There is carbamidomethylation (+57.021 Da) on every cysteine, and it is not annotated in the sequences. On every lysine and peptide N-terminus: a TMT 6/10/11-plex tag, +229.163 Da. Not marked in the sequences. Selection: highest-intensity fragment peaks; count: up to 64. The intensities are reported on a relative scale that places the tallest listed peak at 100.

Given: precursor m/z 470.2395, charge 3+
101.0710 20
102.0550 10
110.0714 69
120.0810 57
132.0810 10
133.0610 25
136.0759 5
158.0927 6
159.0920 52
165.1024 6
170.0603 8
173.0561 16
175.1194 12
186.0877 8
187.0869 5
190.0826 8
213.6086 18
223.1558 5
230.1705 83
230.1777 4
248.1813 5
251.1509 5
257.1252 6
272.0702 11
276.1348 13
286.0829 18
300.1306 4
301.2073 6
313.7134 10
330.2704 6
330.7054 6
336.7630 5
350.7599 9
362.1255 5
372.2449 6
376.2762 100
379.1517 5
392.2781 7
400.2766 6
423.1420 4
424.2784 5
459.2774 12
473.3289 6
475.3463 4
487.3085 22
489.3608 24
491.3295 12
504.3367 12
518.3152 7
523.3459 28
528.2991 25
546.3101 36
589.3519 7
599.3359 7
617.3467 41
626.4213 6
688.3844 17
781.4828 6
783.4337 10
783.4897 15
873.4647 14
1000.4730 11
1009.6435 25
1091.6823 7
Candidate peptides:
1) AASSAAQGAFQGN (99%)
Precursor mass error: +1.5 ppm; Intensity explained: 40%; Backbone bonds with an ion: 9 of 12; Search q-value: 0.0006; Protein: Secretory carrier-associated membrane protein 2 (SCAMP2, O15127); Protein positions: 317-329; Species: Homo sapiens; Precursor neutral mass: 1407.697 Da
Identified fragments:
101.0710 20 imm. Q
102.0550 10 none
110.0714 69 none
120.0810 57 imm. F
132.0810 10 none
133.0610 25 y_1
136.0759 5 none
158.0927 6 none
159.0920 52 none
165.1024 6 none
170.0603 8 none
173.0561 16 y_2-NH3
175.1194 12 none
186.0877 8 none
187.0869 5 none
190.0826 8 y_2
213.6086 18 none
223.1558 5 none
230.1705 83 intact tag
230.1777 4 none
248.1813 5 none
251.1509 5 none
257.1252 6 int AQG
272.0702 11 none
276.1348 13 int GAF
286.0829 18 none
300.1306 4 y_3-H2O
301.2073 6 b_1
313.7134 10 none
330.2704 6 none
330.7054 6 none
336.7630 5 none
350.7599 9 none
362.1255 5 none
372.2449 6 b_2
376.2762 100 none
379.1517 5 none
392.2781 7 none
400.2766 6 none
423.1420 4 none
424.2784 5 none
459.2774 12 b_3
473.3289 6 none
475.3463 4 none
487.3085 22 none
489.3608 24 none
491.3295 12 none
504.3367 12 none
518.3152 7 a_4
523.3459 28 none
528.2991 25 b_4-H2O
546.3101 36 b_4
589.3519 7 a_5
599.3359 7 b_5-H2O
617.3467 41 b_5
626.4213 6 none
688.3844 17 b_6
781.4828 6 none
783.4337 10 none
783.4897 15 none
873.4647 14 b_8
1000.4730 11 none
1009.6435 25 none
1091.6823 7 none

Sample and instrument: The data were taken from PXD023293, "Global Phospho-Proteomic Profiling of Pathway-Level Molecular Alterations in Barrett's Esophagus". This one is from Homo sapiens. Conditions of this sample: material: esophageal biopsy; multiplexed: Barrett's esophagus, paired adjacent normal and non-Barrett's control biopsies. The protease here was trypsin. The instrument was Q Exactive HF-X. Multiply charged fragments may be listed at their singly charged m/z, since the data were charge-deconvoluted.